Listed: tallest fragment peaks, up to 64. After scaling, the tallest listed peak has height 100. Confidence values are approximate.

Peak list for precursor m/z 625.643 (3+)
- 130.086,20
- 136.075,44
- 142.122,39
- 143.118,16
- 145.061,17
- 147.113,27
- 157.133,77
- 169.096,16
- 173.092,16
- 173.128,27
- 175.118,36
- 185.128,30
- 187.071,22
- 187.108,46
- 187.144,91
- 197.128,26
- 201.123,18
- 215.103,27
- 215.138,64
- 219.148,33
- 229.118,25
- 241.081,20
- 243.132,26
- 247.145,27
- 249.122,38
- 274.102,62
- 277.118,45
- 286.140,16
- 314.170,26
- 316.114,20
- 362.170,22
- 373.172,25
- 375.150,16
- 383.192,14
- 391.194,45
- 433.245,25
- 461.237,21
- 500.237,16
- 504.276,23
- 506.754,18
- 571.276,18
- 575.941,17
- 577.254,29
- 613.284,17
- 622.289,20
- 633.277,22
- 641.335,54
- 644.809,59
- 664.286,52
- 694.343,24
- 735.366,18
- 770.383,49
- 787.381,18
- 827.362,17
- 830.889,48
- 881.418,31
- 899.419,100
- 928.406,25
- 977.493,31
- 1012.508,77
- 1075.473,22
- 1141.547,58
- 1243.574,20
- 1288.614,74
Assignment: ITSGEVFEIEEHISER
Match probability: 99%
PTMs: none
Molecular formula: C81H127N21O30
Theoretical neutral mass: 1873.9058 Da
Cleavages seen: 13 of 15
Protein: U4/U6 small nuclear ribonucleoprotein Prp4 (PRPF4, O43172)
Residues the ladder does not order: G4-E5, S14-E15
Annotated peaks: 899.419: y_7; 187.144: a_2; 1012.508: y_8; 1288.614: y_10; 215.138: b_2; 274.102: int. SGE; 644.809: y_10 2+; 1141.547: y_9; 641.335: y_5; 770.383: y_6; 830.889: y_14 2+; 277.118: int. FE; 391.194: y_3; 249.122: int. FE-CO; 175.118: y_1; 219.148: int. VF-CO; 881.418: y_15 2+; 247.145: int. VF; 173.128: int. IS-CO; 197.128: b_2-H2O; 243.132: int. EI; 373.172: int. SGEV; 229.118: int. EV; 694.343: y_11 2+; 504.276: y_4; 187.071: int. GE; 506.754: y_8 2+; 787.381: y_13 2+; 201.123: int. IS; 571.276: y_9 2+; 145.061: int. SG; 375.150: int. TSGE; 286.140: int. GEV

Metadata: The sample is from Homo sapiens. Sample details: strain: K562; treatment: none (nuclear proteome); extract: nuclear extract, FASP digest; method: label-free, SAX fractionation; fraction: SAX pH 3. Spectra were acquired by HCD fragmentation.